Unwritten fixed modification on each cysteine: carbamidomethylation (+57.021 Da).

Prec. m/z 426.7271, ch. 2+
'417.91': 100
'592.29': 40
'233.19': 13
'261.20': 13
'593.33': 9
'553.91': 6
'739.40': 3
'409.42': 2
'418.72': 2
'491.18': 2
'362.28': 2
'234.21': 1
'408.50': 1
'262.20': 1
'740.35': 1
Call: LFTETNK, probability 99%
Mods: none; Formula: C38H61N9O13; Error: +0.9 ppm; Explained intensity: 91%; Bond coverage: 2 of 6
Explained peaks: 592.29 (y5), 739.40 (y6), 233.19 (a2), 261.20 (y2 or b2), 417.91 (precursor-H2O(2+)), 593.33 (y5 13C), 740.35 (y6 13C)

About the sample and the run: Origin (species): Magallana gigas. Experimental condition: material: gill mitochondria; extract: phosphoprotein-enriched mitochondrial proteins. Protease: trypsin. Fragment tolerance: 0.5 m/z.